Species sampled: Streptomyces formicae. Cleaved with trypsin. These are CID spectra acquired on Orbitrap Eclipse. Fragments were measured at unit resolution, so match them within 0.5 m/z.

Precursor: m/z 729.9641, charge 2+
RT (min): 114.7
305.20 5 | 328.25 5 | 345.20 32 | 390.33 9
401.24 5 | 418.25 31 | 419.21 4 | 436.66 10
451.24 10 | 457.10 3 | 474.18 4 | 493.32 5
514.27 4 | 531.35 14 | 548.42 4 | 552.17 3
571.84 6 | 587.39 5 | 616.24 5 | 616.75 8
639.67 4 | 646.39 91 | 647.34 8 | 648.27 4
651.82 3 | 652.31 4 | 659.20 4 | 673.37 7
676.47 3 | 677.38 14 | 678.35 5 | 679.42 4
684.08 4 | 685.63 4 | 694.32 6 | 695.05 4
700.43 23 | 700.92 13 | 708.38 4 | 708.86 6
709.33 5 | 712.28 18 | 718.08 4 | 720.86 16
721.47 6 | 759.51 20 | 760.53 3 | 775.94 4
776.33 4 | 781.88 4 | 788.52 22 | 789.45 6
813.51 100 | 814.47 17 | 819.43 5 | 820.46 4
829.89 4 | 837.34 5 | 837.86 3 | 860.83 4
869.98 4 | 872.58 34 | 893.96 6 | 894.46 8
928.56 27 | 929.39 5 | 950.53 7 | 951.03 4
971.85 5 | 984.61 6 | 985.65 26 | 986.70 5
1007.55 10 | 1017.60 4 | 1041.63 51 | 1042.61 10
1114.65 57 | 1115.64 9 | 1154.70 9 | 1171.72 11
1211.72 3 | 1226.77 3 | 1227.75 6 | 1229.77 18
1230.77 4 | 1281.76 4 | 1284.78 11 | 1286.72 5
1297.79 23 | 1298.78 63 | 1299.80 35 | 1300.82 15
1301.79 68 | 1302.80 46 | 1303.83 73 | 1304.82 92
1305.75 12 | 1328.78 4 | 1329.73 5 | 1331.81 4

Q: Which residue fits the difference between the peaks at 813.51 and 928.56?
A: The gap amounts to 115.05; the matching residue is aspartate (D) at residue mass 115.03.

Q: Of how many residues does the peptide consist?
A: Peptide length = 10 residues.

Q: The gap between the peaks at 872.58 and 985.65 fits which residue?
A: The spacing comes out at 113.07. That corresponds to leucine or isoleucine (L/I), residue mass 113.08.

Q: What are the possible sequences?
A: (tmtpro)-LLDILLEGLR, 99%

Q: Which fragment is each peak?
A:
  328.25 y_3-NH3
  345.20 y_3
  390.33 a_1
  418.25 b_1
  419.21 b_1 isotope
  474.18 y_4
  531.35 b_2
  587.39 y_5
  646.39 b_3
  647.34 b_3 isotope
  700.43 y_6
  720.86 prec-H2O++
  759.51 b_4
  760.53 b_4 isotope
  813.51 y_7
  814.47 y_7 isotope
  872.58 b_5
  928.56 y_8
  929.39 y_8 isotope
  985.65 b_6
  986.70 b_6 isotope
  1041.63 y_9
  1042.61 y_9 isotope
  1114.65 b_7
  1115.64 b_7 isotope
  1171.72 b_8
  1284.78 b_9

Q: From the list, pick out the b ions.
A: b1, b2, b3, b4, b5, b6, b7, b8 and b9.

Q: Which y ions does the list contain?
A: y3, y4, y5, y6, y7, y8 and y9.

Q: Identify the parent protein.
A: Helix-turn-helix transcriptional regulator (J4032_35100, A0ABY3WWJ0), residues 282 to 291 (not unique: other genes encoding it, 1).

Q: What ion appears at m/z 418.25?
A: It is b_1 at m/z 418.25: the first residue (L), charge 1+.